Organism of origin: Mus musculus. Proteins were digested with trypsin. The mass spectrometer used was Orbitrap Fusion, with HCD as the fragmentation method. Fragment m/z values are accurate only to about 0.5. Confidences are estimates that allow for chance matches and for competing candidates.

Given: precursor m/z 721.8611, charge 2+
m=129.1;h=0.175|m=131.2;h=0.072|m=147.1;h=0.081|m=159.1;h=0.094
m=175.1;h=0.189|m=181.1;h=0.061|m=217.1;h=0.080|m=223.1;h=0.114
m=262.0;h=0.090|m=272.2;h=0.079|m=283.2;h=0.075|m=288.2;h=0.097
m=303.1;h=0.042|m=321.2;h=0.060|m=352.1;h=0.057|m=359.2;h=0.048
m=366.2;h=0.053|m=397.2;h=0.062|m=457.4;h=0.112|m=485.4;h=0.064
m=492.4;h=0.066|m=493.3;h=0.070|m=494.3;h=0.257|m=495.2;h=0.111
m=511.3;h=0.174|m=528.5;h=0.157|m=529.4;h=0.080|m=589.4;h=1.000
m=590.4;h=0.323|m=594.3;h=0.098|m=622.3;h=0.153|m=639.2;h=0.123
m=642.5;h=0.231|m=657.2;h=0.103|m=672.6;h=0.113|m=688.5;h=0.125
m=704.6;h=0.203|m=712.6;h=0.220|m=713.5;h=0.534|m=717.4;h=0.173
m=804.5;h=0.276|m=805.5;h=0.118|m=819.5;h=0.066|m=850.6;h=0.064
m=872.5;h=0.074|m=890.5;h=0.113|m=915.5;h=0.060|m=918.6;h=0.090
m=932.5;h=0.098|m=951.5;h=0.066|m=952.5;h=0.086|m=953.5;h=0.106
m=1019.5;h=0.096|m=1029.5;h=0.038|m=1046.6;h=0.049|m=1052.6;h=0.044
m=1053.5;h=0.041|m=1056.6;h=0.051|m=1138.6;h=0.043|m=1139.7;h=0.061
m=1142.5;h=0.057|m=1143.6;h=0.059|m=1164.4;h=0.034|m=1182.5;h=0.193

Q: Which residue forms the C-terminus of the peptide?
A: Arginine (R)

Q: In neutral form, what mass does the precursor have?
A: 1441.708 Da, calculated as (m/z − 1.00728) × 2.

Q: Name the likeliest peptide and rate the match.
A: [-17.0265]-QGNNNQSKPGFLR (confidence 99%)

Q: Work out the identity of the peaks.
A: 175.1 = y1; 283.2 = b3; 288.2 = y2; 359.2 = y6++; 397.2 = b4; 492.4 = y4; 493.3 = b5-H2O; 494.3 = b5-NH3; 495.2 = b5-NH3 isotope; 511.3 = b5; 589.4 = y5; 590.4 = y5 isotope; 622.3 = b6-NH3; 639.2 = b6; 717.4 = y6; 804.5 = y7; 805.5 = y7 isotope; 915.5 = y8-NH3; 932.5 = y8; 951.5 = b9; 1029.5 = y9-NH3; 1046.6 = y9; 1138.6 = b11-NH3; 1142.5 = y10-H2O; 1143.6 = y10-NH3

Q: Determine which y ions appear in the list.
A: y1, y2, y4, y5, y6, y7, y8 and y9.

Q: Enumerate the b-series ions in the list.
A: b3, b4, b5, b6 and b9.